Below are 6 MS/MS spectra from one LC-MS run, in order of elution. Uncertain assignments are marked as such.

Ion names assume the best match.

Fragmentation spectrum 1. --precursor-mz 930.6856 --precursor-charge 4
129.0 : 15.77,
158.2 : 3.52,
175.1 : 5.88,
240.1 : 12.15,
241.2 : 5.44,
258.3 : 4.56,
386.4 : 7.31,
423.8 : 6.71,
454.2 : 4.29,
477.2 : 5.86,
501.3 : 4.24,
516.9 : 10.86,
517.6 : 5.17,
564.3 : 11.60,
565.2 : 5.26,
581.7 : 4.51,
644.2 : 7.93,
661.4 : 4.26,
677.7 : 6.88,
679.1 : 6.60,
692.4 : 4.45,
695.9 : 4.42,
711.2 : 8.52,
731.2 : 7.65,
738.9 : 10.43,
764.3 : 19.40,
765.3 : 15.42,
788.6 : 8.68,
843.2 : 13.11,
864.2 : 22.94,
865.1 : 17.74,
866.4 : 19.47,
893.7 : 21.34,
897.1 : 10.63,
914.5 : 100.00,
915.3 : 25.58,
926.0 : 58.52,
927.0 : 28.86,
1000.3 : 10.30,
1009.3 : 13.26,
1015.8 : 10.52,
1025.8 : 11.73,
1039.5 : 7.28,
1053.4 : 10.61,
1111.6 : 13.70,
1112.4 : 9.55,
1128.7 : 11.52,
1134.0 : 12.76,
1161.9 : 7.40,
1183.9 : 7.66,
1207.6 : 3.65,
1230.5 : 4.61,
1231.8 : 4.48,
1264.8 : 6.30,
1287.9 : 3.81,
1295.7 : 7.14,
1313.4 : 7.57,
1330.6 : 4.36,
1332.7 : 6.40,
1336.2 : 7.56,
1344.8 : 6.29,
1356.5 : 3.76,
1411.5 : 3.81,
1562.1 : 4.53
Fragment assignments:
- 175.1: y1 +R
- 477.2: y5
- 564.3: y6 +S
- 764.3: y8 +SI
- 516.9: y10++ +HM
- 1295.7: y23++
- 1025.8: y27+++
- 258.3: b2 +KE
- 386.4: b3 +K
- 1128.7: b9
- 738.9: b18+++
- 240.1: b2-H2O
- 1207.6: b10-H2O
- 864.2: b14++ or y23+++
- 1111.6: b9-NH3 or y29+++
- 926.0: p-H2O++++
- 565.2: y6 13C
Best candidate: KEKEEEELLPESERPEM(+15.99)LSEQEHMSISGSSAR at M+2
Reliability: 0.75
Other candidates: KEKEEEELLPESERPEMLSEQEHM(+15.99)SISGSSAR at M+2 [0.10]
The doubt is over which residue is modified.

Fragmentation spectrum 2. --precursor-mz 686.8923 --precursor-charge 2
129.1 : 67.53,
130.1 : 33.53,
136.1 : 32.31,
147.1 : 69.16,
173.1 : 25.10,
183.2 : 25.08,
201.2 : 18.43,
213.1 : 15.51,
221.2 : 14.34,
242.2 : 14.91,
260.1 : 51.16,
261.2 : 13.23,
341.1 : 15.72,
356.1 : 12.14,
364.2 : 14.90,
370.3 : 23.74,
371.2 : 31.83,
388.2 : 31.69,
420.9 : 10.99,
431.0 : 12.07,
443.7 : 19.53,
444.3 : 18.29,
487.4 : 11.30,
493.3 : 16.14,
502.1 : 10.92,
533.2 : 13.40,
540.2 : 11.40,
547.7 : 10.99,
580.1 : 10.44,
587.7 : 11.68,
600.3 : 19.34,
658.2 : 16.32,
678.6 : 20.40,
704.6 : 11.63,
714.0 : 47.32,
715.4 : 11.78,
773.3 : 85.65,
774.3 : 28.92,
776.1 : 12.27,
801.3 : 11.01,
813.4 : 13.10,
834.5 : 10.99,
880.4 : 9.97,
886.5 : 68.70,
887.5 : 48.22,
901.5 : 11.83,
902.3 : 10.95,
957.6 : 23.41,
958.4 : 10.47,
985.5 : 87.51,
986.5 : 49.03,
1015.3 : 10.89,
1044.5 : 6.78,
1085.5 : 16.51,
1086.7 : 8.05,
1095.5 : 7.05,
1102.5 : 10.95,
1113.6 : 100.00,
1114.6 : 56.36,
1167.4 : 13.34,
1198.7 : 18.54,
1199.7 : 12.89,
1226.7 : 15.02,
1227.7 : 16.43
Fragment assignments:
- 147.1: y1 +K
- 260.1: y2 +I
- 388.2: y3 +Q
- 487.4: y4 +V
- 600.3: y5 +L
- 715.4: y6 +D
- 957.6: y8 +EI
- 1044.5: y9 +S
- 173.1: b2 +AT
- 658.2: b6
- 773.3: b7 +D
- 886.5: b8 +L
- 443.7: b8++
- 985.5: b9 +V
- 493.3: b9++
- 1113.6: b10 +Q
- 1226.7: b11 +I
- 129.1: y1-H2O
- 242.2: y2-H2O
- 370.3: y3-H2O
- 371.2: y3-NH3
- 1095.5: b10-H2O
- 1085.5: a10
- 774.3: b7 13C
- 887.5: b8 13C
- 958.4: y8 13C
- 986.5: b9 13C
- 1114.6: b10 13C
Best candidate: ATRSEIDLVQIK
Reliability: 0.99

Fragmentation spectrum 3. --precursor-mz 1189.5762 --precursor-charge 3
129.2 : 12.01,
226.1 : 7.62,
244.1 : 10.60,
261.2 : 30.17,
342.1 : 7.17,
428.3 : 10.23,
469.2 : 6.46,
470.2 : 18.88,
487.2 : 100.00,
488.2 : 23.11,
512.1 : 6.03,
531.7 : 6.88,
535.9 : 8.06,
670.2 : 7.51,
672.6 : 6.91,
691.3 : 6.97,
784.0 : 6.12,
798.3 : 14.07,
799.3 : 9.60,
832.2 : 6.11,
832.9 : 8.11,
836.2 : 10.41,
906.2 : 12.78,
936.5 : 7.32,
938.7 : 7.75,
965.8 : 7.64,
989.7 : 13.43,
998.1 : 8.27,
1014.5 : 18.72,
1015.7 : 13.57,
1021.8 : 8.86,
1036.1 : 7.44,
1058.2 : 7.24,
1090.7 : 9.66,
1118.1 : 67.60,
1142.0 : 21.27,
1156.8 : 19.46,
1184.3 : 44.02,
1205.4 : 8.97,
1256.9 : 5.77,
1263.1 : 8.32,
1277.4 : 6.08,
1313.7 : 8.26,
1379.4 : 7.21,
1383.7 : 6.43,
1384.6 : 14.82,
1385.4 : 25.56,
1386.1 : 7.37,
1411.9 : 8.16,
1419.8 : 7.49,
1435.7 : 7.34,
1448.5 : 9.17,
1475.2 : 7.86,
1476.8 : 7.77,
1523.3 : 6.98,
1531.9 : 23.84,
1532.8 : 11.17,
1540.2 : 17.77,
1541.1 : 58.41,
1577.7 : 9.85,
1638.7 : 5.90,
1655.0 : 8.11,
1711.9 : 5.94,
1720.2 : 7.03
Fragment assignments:
- 261.2: y2 +NK
- 487.2: y4 +PE
- 798.3: y7 +PTI
- 906.2: y16++
- 1383.7: y24++
- 428.3: b4
- 1384.6: b24++
- 989.7: b26+++ +PT
- 1540.2: b27++ +I
- 129.2: y1-H2O
- 469.2: y4-H2O
- 470.2: y4-NH3
- 1638.7: b14-H2O
- 244.1: y2-NH3 or y4++
- 1142.0: b20-NH3++ or b20-H2O++
- 488.2: y4 13C
Best candidate: KSPDEDQNEDQELQVTSTVRPEEIPTIPENK at M+1
Reliability: 0.40

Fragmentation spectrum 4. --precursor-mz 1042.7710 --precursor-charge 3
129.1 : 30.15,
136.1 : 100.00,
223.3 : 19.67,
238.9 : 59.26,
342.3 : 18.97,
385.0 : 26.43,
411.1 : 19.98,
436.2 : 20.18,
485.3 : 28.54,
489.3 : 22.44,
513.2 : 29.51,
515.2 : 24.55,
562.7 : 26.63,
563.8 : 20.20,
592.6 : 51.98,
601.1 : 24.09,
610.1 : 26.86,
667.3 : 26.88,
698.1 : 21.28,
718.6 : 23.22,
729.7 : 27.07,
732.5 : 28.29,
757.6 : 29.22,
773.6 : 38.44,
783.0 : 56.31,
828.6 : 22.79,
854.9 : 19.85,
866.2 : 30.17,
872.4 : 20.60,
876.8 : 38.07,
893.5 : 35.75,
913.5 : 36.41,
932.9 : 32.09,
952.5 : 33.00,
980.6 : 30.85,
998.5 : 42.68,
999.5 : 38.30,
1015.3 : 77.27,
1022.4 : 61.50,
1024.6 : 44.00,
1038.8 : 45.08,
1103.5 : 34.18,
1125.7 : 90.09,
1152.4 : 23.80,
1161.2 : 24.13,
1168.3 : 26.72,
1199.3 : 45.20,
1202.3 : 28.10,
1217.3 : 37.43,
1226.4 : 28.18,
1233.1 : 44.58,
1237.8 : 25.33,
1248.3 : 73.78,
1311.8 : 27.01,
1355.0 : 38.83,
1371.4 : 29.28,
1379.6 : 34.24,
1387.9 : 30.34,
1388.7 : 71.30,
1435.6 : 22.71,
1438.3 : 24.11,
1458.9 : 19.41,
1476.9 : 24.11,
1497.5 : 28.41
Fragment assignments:
- 238.9: y2 +YG
- 1217.3: y10
- 998.5: b12
- 1311.8: b16
- 1387.9: b30++
- 601.1: a7
- 1226.4: a15
- 1435.6: b31-NH3++ or b31-H2O++
- 136.1: imm(Y)
Best candidate: FPAGGQAGAGPSQGAGGGSDGSHFTEEEDDLYG at M+1
Reliability: 0.60

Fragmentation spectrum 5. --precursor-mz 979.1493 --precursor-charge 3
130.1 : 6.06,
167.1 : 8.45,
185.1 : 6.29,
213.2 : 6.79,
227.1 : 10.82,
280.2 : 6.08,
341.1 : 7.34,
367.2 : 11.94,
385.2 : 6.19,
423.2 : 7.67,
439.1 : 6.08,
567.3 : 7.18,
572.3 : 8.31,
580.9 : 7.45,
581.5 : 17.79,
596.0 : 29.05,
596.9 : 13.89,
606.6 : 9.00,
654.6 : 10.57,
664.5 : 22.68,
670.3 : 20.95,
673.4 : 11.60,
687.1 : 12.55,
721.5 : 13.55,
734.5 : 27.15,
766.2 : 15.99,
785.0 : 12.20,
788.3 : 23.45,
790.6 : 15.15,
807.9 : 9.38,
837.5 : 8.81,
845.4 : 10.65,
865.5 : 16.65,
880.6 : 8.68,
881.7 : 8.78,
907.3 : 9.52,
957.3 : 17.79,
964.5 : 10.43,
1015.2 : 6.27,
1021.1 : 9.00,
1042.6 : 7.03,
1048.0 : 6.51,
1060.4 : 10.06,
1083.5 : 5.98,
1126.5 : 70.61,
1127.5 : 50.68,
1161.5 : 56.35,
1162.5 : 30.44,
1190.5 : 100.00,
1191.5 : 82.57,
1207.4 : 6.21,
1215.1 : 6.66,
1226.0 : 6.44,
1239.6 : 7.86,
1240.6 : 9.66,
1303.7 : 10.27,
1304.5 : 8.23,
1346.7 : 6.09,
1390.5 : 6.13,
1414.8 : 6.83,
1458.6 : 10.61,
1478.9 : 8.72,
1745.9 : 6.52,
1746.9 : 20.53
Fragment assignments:
- 734.5: y6
- 964.5: y8 +TE
- 1190.5: y10 +PE
- 596.0: y10++
- 1303.7: y11 +L
- 1390.5: y12 +S
- 788.3: b7
- 845.4: b8 +G
- 1060.4: b10 +SQ
- 1161.5: b11 +T
- 581.5: b11++
- 673.4: b13++ +PS
- 1458.6: b14 +L
- 1745.9: b17 +SSL
- 341.1: b3-H2O
- 572.3: b11-H2O++
- 1240.6: b12-H2O
- 664.5: b13-H2O++
- 807.9: b16-H2O++
- 1162.5: b11 13C
- 1191.5: y10 13C
- 1304.5: y11 13C
Best candidate: RN(+0.98)SQTSLGSQTPSLSSLPETEPLTTM(+15.99)R
Reliability: 0.50
Other candidates: RNSQ(+0.98)TSLGSQTPSLSSLPETEPLTTM(+15.99)R [0.30]
The doubt is over which residue is modified.

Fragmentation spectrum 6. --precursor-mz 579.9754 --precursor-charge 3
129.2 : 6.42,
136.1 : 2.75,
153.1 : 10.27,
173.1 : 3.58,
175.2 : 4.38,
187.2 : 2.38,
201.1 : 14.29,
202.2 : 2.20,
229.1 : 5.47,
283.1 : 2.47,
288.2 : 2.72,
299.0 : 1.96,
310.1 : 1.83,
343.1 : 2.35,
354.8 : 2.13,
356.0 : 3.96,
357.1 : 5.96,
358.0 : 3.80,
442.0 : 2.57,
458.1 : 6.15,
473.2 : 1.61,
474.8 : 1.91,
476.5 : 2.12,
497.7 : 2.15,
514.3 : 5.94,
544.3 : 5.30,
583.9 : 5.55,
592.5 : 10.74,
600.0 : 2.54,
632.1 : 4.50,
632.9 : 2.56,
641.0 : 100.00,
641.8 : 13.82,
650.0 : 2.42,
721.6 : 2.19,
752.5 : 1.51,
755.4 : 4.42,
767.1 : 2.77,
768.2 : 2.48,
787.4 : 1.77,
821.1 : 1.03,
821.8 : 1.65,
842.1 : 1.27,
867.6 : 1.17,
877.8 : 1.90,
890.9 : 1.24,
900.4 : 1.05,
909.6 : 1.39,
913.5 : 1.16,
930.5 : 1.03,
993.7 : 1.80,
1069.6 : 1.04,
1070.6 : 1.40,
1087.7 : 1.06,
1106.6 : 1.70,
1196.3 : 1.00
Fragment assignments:
- 175.2: y1 +R
- 288.2: y2 +L
- 514.3: y4 +IL
- 592.5: y10++
- 641.0: y11++ +P
- 755.4: y13++ +ND
- 229.1: b2 +PM
- 343.1: b3 +N
- 201.1: a2
Best candidate: PMNDPPPGFRDILLR
Reliability: 0.99

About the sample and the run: organism=Xenopus laevis. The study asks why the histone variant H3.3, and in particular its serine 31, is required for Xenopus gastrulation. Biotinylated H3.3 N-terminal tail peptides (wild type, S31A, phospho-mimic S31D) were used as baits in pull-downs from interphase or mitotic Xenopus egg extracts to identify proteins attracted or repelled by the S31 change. Conditions of this sample: material: egg extract; extract: biotinylated H3.3 N-terminal tail peptide pull-down, streptavidin beads. Digest: trypsin. Which instrument and fragmentation? Orbitrap Fusion and HCD. Expect fragment mass errors of up to 0.5 m/z.